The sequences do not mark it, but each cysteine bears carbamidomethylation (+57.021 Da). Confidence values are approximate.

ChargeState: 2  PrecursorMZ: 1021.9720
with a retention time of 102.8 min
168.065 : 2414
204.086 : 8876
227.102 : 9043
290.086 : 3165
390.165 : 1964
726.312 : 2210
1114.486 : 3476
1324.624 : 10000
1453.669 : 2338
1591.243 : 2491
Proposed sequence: SLPEYEPLSSVDYQCQK
ID confidence: 90%
Bond coverage: 4 of 16; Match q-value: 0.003; Precursor neutral mass: 2041.929 Da; Residues the ladder does not order: S1-Y5, P7-L8, S9-D12, Y13-K17
Peak assignments: 390.17 [PEY internal], 726.31 [y5], 1114.49 [y9], 1324.62 [y11], 1453.67 [y12]

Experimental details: Enzyme used for proteolysis: trypsin. Data were collected on Q Exactive Plus.